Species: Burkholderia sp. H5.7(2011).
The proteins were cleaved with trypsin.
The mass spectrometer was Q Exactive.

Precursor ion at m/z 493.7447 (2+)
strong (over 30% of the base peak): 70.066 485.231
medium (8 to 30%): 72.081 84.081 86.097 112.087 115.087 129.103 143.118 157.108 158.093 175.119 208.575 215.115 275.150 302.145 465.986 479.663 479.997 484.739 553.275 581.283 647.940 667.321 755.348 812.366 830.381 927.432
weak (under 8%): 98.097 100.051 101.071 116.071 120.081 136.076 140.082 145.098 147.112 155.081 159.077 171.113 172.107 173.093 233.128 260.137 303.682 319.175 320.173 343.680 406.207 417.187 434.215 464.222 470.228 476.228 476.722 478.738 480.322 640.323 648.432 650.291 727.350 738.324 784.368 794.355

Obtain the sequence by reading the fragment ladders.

The 2+ precursor at m/z 493.7447 corresponds to a neutral mass of 985.475 Da.

With water plus a proton (19.018) as the starting point, the y ladder from the C-terminus reads:
y1 175.119: +156.101 = R
y3 319.175: +144.056 = a gap, perhaps G + S
y4 406.207: +87.032 = S
y5 553.275: +147.068 = F
y6 667.321: +114.046 = N
y7 830.381: +163.060 = Y
End of the y ladder to MH+: 156.10 = R

b ladder as read from the N-terminus, with a proton (1.007) as the base:
b2 320.173: +319.166 = a gap, perhaps R + Y
b3 434.215: +114.042 = N
b4 581.283: +147.068 = F
b6 755.348: +174.065 = maybe S + S
b7 812.366: +57.018 = G
Spacing between the final b ion and MH+ minus water: 156.11 = R

From b 755.348, y 319.175 and the neutral mass: 87.03 = S

Peptide: RYNFSSGR | calculated mass: 985.473 Da.

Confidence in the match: 99%
Assigned peaks:
175.119: y1 +R
319.175: y3 +SG
406.207: y4 +S
553.275: y5 +F
667.321: y6 +N
830.381: y7 +Y
320.173: b2 +RY
434.215: b3 +N
581.283: b4 +F
755.348: b6 +SS
812.366: b7 +G
157.108: y1-H2O
158.093: y1-NH3
215.115: y2-NH3
302.145: y3-NH3
650.291: y6-NH3
417.187: b3-NH3
738.324: b6-NH3
794.355: b7-H2O
727.350: a6
484.739: precursor-H2O^2
485.231: precursor-NH3^2
112.087: immonium R-NH3
120.081: immonium F
136.076: immonium Y